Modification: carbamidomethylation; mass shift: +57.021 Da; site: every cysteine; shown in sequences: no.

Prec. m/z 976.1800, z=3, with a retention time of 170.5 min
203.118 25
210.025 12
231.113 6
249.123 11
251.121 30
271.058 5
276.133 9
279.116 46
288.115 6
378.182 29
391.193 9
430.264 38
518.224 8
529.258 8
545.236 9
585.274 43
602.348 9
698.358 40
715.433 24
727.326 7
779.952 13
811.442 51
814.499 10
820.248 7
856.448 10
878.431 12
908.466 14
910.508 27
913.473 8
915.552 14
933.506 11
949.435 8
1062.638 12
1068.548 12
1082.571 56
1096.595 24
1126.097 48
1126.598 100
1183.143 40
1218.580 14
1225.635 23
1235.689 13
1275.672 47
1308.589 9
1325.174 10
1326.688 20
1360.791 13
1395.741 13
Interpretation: GAFTGEISPAMIKDLGLEWVILGHSER
Est. probability: 90%
Alternative assignments: none
Modifications: none
Formula: C132H208N34O39S
Calculated monoisotopic mass: 2925.5059 Da
Error: +4.2 ppm
Explained intensity: 49%
Cleavages seen: 12 of 26
Taxon: Caenorhabditis elegans
Observed mass: 2925.518 Da
Order taken from the database: G1-F3, G5-I7, P9-L15, G16-L17, G23-H24, S25-R27
Annotation:
- y(20)(2+) 13C, 1126.598
- y(19)(2+), 1082.571
- y(7), 811.442
- y(20)(2+), 1126.097
- y(23)(2+), 1275.672
- y(5), 585.274
- y(6), 698.358
- y(8), 910.508
- y(9), 1096.595
- y(10), 1225.635
- y(12), 1395.741
- b(6)-H2O, 545.236
- y(3), 391.193
- b(3), 276.133
Further peaks fit a co-eluting peptide: FMVINTVSFDHCDPSIFTVLTAPSVK, 3+, precursor 975.82. Ions: b(2) 279.116, b(3) 378.182, y(4) 430.264, y(6) 602.348, y(7) 715.433, y(8) 814.499, y(9) 915.552

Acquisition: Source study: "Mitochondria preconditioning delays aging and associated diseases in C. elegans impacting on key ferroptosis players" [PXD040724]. The sample material stems from Caenorhabditis elegans. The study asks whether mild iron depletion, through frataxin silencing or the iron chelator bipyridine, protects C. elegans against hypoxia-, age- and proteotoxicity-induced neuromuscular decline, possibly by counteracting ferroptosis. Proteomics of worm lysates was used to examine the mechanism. Experimental condition: material: whole worms; extract: tryptic digest of worm lysate. The proteins had been digested by trypsin. The instrument used was Q Exactive.